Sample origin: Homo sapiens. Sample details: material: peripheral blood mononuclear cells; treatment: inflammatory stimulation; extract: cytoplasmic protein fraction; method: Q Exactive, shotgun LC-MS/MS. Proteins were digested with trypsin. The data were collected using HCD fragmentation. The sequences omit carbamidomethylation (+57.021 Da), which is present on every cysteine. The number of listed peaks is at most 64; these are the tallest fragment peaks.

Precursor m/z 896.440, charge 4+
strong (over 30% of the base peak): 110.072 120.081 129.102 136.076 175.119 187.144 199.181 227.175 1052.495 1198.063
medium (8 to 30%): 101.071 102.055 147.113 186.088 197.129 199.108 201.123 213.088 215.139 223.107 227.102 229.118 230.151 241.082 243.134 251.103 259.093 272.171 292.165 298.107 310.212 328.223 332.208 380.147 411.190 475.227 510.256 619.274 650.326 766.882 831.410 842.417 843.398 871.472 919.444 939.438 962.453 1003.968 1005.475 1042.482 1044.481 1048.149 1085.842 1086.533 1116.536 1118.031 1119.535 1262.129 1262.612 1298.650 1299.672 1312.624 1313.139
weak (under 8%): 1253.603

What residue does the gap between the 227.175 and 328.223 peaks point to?
Observed 101.048, residue mass 101.048, matched to threonine (T).

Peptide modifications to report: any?
Modifications to report: none.

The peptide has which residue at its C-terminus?
Arginine, i.e. R.

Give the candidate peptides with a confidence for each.
LITLEEEMTKYKPESEELTAERITEFCHR (almost certain)

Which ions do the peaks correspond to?
175.119 y1+, 619.274 y4+, 962.453 y7+, 766.882 y12++, 831.410 y13++, 939.438 y15++, 1003.968 y16++, 1052.495 y17++, 1116.536 y18++, 1198.063 y19++, 1262.129 y20++, 1312.624 y21++, 1048.149 y25+++, 1085.842 y26+++, 1119.535 y27+++, 227.175 b2+, 328.223 b3+, 1253.603 y20-NH3++, 310.212 b3-H2O+, 199.181 a2+, 187.144 internal IT-CO, 197.129 internal IT-H2O, 199.108 internal PE-CO, 215.139 internal IT, 227.102 internal PE, 230.151 internal TK, 241.082 internal EE-H2O, 243.134 internal LE, 259.093 internal EE, 292.165 internal KY, 102.055 immonium E, 110.072 immonium H, 120.081 immonium F, 136.076 immonium Y

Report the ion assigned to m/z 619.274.
The peak at m/z 619.274 is the ion y4+, which here means the last 4 residues (FCHR), charge 1+.

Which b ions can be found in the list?
b2 and b3.